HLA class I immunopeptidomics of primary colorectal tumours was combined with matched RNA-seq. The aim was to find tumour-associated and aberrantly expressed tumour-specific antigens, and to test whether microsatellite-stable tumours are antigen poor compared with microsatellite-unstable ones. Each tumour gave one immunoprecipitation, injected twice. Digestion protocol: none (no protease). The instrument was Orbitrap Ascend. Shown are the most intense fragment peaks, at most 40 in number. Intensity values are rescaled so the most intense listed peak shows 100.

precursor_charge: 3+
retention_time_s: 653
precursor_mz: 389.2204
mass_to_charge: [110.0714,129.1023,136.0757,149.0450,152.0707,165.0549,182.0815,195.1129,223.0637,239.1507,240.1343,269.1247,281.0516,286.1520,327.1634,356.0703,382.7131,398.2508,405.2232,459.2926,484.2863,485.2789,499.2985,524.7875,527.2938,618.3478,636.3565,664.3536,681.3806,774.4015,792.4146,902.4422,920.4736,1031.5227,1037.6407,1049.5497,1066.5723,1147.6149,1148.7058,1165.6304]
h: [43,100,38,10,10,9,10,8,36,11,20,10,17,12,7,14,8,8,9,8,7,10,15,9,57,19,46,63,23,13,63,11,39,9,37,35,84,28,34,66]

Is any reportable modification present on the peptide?
No.

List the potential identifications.
ERIQHQQKV (prob. 99%)

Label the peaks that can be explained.
immonium H 110.0714
b2-NH3 269.1247
b2 286.1520
RIQ internal 398.2508
y4-H2O 484.2863
a4 499.2985
b8^2 524.7875
b4 527.2938
a5 636.3565
b5 664.3536
b6-H2O 774.4015
b6 792.4146
b7 920.4736

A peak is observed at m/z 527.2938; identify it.
That's b4 at m/z 527.2938, in other words the first 4 residues (ERIQ), charge 1+.

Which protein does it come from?
Shootin-1 (SHTN1, A0MZ66), residues 279 to 287.

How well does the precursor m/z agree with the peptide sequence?
Expected m/z 389.2194; deviation +2.6 ppm.

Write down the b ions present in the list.
b2, b4, b5, b6, b7 and b8.